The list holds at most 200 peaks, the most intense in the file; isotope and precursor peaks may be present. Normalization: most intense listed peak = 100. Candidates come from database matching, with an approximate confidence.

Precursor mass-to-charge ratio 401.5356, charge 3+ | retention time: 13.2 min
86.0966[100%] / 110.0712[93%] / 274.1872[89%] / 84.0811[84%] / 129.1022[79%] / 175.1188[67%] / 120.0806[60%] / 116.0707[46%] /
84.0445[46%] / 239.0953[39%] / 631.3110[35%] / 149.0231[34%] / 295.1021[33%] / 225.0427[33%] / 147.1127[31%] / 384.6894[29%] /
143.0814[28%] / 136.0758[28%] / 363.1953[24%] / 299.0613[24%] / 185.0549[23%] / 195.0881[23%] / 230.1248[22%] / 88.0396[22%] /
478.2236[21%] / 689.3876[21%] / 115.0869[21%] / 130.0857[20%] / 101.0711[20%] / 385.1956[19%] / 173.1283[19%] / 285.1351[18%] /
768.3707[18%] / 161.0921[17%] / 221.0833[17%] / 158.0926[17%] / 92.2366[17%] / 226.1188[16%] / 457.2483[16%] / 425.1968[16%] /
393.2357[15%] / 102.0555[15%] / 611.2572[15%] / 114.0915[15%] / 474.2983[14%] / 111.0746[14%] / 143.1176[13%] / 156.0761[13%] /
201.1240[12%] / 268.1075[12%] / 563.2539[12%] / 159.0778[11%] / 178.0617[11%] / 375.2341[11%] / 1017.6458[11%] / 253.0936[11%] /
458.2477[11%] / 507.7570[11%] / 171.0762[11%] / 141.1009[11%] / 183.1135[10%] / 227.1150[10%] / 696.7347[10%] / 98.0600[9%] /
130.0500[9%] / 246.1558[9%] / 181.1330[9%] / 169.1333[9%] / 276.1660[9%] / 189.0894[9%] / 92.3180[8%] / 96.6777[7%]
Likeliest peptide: STVFHQNDVR
Conf.: high, 99%
Other possibilities: none close
Formula: C51H79N17O17
Monoisotopic mass: 1201.5840 Da
Intensity explained: 32%
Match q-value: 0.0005
Protein: Transmembrane protein 70 (TMEM70, A0A8P0NAL7)
Protein positions: 241-250
Measured neutral mass: 1201.585 Da
Marked peaks:
84.0445: Q-NH3 immonium
88.0396: D immonium
101.0711: Q immonium
110.0712: H immonium
111.0746: H immonium isotope
120.0806: F immonium
158.0926: y1-NH3
161.0921: a2
171.0762: b2-H2O
175.1188: y1
189.0894: b2
274.1872: y2
384.6894: y6++
507.7570: y8++
631.3110: y5
768.3707: y6

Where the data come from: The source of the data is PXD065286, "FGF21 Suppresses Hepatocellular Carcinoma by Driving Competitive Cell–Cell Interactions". Origin (species): Canis lupus familiaris. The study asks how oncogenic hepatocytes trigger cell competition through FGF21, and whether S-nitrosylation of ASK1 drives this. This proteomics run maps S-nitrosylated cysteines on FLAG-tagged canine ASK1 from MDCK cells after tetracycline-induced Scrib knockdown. Conditions of this sample: strain: MDCK; material: cells; genotype: FLAG-tagged ASK1 stable expression with tetracycline-inducible Scrib shRNA; extract: biotin switch, anti-FLAG immunoprecipitation of ASK1, trypsin digest. Protease for the digest: trypsin. Instrument of acquisition: Q Exactive.